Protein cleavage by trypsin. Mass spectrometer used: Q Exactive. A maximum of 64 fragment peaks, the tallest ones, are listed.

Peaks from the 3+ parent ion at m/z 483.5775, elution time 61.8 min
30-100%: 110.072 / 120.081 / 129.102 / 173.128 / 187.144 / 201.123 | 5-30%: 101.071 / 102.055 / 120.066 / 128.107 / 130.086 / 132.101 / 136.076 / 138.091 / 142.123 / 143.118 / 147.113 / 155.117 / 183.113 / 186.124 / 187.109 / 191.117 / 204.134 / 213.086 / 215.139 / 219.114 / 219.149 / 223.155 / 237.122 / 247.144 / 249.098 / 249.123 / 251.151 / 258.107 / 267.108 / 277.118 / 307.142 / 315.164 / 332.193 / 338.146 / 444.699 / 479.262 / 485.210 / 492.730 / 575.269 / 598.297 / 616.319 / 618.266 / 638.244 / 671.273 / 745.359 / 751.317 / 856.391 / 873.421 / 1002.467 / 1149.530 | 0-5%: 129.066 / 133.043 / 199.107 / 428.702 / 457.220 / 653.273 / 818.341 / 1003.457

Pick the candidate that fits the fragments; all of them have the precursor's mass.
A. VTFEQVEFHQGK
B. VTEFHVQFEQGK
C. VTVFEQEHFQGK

C. Matched fragment ions of the b and y series: 6 for A, 4 for B and 11 for C.

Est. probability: 99%
Fragment annotation: {"147.113": "y1", "204.134": "y2", "332.193": "y3", "479.262": "y4", "616.319": "y5", "745.359": "y6", "873.421": "y7", "1002.467": "y8", "1149.530": "y9", "575.269": "y9^2+", "201.123": "b2", "129.102": "y1-H2O", "130.086": "y1-NH3", "186.124": "y2-H2O", "187.109": "y2-NH3", "315.164": "y3-NH3", "856.391": "y7-NH3", "428.702": "y7-NH3^2+", "492.730": "y8-H2O^2+", "183.113": "b2-H2O", "173.128": "a2", "219.149": "int(VF-CO)", "247.144": "int(VF)", "249.098": "int(EH-H2O)", "249.123": "int(FE-CO)", "258.107": "int(EQ)", "267.108": "int(EH)", "277.118": "int(FE)", "101.071": "Q immonium", "102.055": "E immonium", "110.072": "H immonium", "120.081": "F immonium"}